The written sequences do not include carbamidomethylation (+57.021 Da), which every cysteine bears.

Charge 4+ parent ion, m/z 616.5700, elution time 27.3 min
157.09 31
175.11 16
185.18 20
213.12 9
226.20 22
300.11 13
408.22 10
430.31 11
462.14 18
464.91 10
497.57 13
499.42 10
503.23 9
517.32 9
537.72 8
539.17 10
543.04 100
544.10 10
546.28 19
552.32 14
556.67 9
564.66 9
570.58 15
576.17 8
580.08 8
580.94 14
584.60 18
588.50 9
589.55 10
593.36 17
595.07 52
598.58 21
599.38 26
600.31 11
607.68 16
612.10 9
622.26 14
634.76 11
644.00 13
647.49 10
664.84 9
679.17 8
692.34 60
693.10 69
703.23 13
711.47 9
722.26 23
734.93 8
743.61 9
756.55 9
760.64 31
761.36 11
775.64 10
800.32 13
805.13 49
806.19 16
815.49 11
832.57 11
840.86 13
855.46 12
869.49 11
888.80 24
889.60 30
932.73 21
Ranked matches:
- SPDGN[+0.9840]KSPAPKPSDLRPGDVSGKR - 65%
Neutral mass: 2462.251 Da
Fragment annotation:
175.11  y1+
546.28  y5+
815.49  y8+
543.04  y10++
644.00  y12++
692.34  y13++
756.55  y14++
805.13  y15++
932.73  y18++
760.64  y22+++
185.18  b2+
300.11  b3+
855.46  b9+
589.55  b12++
157.09  a2+ or y1-H2O+

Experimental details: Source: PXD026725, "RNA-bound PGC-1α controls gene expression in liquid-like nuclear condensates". The sample comes from Mus musculus. Digest: trypsin. Low-resolution MS/MS; allow 0.5 m/z on fragment masses.